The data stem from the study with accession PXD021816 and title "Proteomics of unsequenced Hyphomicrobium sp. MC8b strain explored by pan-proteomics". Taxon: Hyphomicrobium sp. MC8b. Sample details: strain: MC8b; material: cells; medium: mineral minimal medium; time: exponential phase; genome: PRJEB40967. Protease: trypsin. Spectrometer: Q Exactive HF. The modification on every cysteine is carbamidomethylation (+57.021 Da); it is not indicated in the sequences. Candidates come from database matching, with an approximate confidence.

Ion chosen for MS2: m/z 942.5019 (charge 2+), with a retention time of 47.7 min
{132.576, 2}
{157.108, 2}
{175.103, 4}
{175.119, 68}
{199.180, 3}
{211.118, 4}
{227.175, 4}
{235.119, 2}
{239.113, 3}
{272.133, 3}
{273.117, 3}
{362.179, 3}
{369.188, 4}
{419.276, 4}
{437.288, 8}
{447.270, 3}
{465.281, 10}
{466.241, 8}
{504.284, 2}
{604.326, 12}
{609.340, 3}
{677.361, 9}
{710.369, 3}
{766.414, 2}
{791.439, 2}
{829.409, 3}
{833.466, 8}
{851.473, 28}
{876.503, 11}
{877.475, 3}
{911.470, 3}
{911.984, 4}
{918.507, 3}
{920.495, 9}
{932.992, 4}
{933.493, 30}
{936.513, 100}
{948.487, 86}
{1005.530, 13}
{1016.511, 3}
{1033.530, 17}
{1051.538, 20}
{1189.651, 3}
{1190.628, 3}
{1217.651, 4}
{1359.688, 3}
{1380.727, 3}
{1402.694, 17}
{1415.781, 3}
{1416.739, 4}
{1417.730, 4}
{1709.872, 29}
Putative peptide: LLTHPDRN(deam)GIVYTLDR (confident, 99%)
Mods: deamidation on N8
Molecular formula: C83H134N24O26
Monoisotopic mass: 1882.9901 Da
Bond coverage: 10 of 15
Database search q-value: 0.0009
Measured neutral mass: 1882.989 Da
Fragment assignments: [(175.119, "y1"), (504.284, "y4"), (766.414, "y6"), (936.513, "y8"), (1051.538, "y9"), (604.326, "y10++"), (710.369, "y12++"), (829.409, "y14++"), (227.175, "b2"), (465.281, "b4"), (677.361, "b6"), (833.466, "b7"), (948.487, "b8"), (1005.530, "b9"), (1217.651, "b11"), (609.340, "b11++"), (1380.727, "b12"), (1709.872, "b15"), (157.108, "y1-H2O"), (272.133, "y2-H2O"), (273.117, "y2-NH3"), (918.507, "y8-H2O"), (1033.530, "y9-H2O"), (1189.651, "y10-H2O"), (1190.628, "y10-NH3"), (1402.694, "y12-NH3"), (447.270, "b4-H2O"), (466.241, "b8-NH3++"), (199.180, "a2"), (437.288, "a4"), (920.495, "a8"), (933.493, "parent-H2O++"), (211.118, "TH-CO internal"), (235.119, "HP internal"), (239.113, "TH internal"), (369.188, "PDR internal")]